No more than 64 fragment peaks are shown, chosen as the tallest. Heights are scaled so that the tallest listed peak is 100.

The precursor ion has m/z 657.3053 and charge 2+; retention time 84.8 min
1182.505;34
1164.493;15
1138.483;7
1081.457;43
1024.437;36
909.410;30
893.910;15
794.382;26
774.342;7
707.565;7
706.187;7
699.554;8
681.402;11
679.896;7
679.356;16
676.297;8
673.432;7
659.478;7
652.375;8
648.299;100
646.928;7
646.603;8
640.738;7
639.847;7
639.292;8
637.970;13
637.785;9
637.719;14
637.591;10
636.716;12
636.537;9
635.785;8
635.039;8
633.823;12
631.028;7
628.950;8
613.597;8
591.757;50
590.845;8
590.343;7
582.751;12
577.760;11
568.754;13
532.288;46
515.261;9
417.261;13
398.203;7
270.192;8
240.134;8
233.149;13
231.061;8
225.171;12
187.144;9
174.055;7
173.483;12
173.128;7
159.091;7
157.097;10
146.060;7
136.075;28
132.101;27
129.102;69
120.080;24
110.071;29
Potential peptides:
* RIFDFDDDGTL (prob. 99%)
Chemical formula: C58H84N14O21; Precursor mass error: +1.9 ppm; Share of listed intensity explained: 50%; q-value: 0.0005; Protein match: Calcium and integrin-binding protein 1 (CIB1, Q99828); Position in protein: 113-123; Species: Homo sapiens; Measured neutral mass: 1312.596 Da; Order taken from the database: R1-I2
Annotation:
m/z 120.080: imm(F)
m/z 132.101: y1
m/z 231.061: internal DD
m/z 233.149: y2
m/z 270.192: b2
m/z 417.261: b3
m/z 515.261: b4-NH3
m/z 532.288: b4
m/z 582.751: b10-H2O²⁺
m/z 591.757: b10²⁺
m/z 648.299: p-H2O²⁺
m/z 679.356: b5
m/z 794.382: b6
m/z 909.410: b7
m/z 1024.437: b8
m/z 1081.457: b9
m/z 1164.493: b10-H2O
m/z 1182.505: b10

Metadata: Sample origin: Homo sapiens. No enzymatic digestion preceded the measurement of these peptides. Setup: Orbitrap Fusion, HCD.